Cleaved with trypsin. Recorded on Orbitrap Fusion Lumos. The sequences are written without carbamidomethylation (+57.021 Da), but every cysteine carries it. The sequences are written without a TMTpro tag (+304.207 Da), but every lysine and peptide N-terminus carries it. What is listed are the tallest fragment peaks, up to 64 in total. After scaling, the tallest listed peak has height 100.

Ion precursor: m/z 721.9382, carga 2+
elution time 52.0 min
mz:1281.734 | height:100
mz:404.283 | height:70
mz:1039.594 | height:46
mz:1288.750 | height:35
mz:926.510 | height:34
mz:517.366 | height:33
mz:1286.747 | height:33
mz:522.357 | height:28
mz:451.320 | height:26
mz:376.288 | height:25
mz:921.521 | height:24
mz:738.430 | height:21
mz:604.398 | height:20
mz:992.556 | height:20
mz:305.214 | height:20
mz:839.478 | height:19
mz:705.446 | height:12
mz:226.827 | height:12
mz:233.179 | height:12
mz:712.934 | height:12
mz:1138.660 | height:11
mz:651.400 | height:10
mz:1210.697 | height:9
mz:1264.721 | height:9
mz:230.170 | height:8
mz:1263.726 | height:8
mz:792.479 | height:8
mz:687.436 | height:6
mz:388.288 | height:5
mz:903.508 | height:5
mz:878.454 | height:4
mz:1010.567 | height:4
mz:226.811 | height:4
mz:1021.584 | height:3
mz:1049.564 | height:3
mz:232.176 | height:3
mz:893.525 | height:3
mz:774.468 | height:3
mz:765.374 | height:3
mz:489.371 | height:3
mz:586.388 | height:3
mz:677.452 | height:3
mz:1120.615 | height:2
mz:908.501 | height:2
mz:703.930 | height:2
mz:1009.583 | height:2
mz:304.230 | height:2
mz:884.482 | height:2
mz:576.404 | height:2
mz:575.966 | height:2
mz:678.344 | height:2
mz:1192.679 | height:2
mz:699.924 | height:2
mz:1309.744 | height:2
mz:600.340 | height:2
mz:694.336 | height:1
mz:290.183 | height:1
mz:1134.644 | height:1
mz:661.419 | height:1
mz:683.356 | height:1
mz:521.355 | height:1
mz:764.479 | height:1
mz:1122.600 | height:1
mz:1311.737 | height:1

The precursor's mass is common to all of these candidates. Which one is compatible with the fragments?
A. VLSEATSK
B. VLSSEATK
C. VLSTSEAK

Select C (VLSTSEAK).

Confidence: firm
Assigned peaks:
mz,ion
305.214,cleaved tag
376.288,a1
404.283,b1
451.320,y1
489.371,a2
517.366,b2
522.357,y2
576.404,a3
586.388,b3-H2O
604.398,b3
651.400,y3
677.452,a4
687.436,b4-H2O
705.446,b4
712.934,p-H2O++
738.430,y4
764.479,a5
774.468,b5-H2O
792.479,b5
839.478,y5
893.525,a6
903.508,b6-H2O
908.501,y6-H2O
921.521,b6
926.510,y6
992.556,b7
1021.584,y7-H2O
1039.594,y7